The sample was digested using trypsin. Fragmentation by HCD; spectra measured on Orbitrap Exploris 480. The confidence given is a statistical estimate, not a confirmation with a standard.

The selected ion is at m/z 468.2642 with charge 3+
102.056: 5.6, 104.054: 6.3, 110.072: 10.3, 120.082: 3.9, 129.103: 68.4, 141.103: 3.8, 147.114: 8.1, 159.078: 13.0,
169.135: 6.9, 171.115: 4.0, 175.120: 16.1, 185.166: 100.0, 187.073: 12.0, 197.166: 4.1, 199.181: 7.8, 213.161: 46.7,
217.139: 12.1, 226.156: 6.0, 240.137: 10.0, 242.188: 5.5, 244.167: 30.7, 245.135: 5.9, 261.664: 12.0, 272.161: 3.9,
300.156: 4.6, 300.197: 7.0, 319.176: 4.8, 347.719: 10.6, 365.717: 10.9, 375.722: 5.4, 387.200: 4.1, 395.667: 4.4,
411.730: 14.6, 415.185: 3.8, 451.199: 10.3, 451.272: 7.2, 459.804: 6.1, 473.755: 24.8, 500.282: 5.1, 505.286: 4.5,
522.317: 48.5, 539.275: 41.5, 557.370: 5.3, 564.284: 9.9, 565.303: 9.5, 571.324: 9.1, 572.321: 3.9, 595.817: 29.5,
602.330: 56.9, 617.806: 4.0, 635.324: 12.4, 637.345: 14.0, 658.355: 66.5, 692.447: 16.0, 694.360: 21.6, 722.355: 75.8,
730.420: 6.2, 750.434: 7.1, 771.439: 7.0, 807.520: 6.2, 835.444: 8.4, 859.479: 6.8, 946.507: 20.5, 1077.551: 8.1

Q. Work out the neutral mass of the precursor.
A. 1401.771 Da, from (m/z − 1.00728) × 3.

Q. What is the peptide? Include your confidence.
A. VLIMSEKPQTTR
Match probability: 99%

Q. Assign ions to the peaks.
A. imm(E) (102.056); imm(M) (104.054); y1 (175.120); a2 (185.166); b2 (213.161); y6++ (365.717); y8++ (473.755); y9++ (539.275); y10++ (595.817); y5 (602.330); y6 (730.420); y8 (946.507); y9 (1077.551)
Apparently also in the isolation window: VLSAIEM[Oxidation]R, charge 2, m/z 467.76; its peaks: b3 (300.197); y3 (451.199); y4 (564.284); y5 (635.324); y6 (722.355); y7 (835.444)